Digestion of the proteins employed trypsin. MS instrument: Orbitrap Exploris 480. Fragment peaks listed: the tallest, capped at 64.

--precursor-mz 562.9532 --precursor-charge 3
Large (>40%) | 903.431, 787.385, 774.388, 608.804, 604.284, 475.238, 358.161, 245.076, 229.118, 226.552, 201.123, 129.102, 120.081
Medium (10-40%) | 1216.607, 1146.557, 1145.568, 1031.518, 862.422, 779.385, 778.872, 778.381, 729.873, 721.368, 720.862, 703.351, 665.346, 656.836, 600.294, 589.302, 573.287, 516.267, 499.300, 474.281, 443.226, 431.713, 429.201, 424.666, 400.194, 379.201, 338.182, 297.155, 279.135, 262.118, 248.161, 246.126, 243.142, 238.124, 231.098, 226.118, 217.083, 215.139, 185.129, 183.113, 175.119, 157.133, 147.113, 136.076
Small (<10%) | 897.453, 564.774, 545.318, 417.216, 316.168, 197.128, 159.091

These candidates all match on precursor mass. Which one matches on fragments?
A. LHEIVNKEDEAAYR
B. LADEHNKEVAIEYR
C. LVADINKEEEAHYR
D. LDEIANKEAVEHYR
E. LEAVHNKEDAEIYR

D

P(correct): 0.99
Peak annotations:
175.12	y1
338.18	y2
475.24	y3
238.12	y3^2
604.28	y4
703.35	y5
774.39	y6
903.43	y7
1031.52	y8
516.27	y8^2
1145.57	y9
573.29	y9^2
1216.61	y10
608.80	y10^2
665.35	y11^2
729.87	y12^2
787.39	y13^2
229.12	b2
358.16	b3
564.77	y9-NH3^2
600.29	y10-NH3^2
656.84	y11-NH3^2
720.86	y12-H2O^2
778.38	y13-H2O^2
778.87	y13-NH3^2
201.12	a2
157.13	internal IA-CO
185.13	internal IA
217.08	internal DE-CO
245.08	internal DE
429.20	internal DEIA
443.23	internal ANKE
136.08	Y immonium
721.37	y12-H2O^2 iso1